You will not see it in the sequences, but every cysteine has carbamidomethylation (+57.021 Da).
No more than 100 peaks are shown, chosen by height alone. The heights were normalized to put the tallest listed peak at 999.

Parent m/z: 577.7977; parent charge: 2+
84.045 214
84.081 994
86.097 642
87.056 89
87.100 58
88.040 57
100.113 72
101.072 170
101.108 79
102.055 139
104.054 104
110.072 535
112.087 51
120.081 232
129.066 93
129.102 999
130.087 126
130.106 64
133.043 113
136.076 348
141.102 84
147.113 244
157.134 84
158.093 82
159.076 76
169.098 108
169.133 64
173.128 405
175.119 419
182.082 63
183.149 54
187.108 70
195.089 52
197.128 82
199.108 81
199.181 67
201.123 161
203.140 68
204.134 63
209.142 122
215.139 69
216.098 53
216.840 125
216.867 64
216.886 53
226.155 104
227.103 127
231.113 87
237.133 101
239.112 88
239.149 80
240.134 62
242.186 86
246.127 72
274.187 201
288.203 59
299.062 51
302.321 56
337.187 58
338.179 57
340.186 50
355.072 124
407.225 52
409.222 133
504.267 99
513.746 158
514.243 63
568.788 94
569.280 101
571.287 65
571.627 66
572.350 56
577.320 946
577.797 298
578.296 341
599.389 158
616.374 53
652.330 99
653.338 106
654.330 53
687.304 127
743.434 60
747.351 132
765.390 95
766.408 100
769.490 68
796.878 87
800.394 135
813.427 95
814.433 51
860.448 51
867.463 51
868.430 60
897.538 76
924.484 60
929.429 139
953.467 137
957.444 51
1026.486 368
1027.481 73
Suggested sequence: KPELYDFSR
Confidence: 99%
PTMs: none
Calculated mass: 1153.5768 Da
Precursor mass error: +3.5 ppm
Share of listed intensity explained: 39%
Cleavages seen: 6 of 8
Source protein: glutamate--tRNA ligase (QR46_2235, A0A132NUP5)
Residues: 404-412
Organism: Giardia duodenalis
Neutral mass: 1153.581 Da
Order not fixed by the main ion series: Y5-D6, F7-S8
Peak labels:
ion	m/z
Imm-E-H2O	84.05
Imm-K-NH3	84.08
Imm-L/I	86.10
Imm-L/I iso1	87.10
Imm-D	88.04
a1	101.11
Imm-E	102.06
Imm-R-NH3	112.09
Imm-F	120.08
Imm-Y	136.08
y1-NH3	158.09
y1	175.12
b2	226.16
b3-H2O	337.19
int. PEL	340.19
y3	409.22
y8++	513.75
y8++ iso1	514.24
p-H2O++	568.79
p-NH3++	569.28
p++	577.80
p++ iso1	578.30
y5	687.30
y6	800.39
y7	929.43
y8	1026.49
y8 iso1	1027.48

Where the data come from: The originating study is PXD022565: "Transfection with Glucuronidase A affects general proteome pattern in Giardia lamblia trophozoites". Sample origin: Giardia duodenalis assemblage B. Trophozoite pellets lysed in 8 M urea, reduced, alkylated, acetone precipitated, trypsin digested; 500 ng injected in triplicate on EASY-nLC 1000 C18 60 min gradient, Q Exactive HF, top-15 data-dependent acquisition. The protein sample was treated with trypsin for digestion. Instrument: Q Exactive HF, HCD.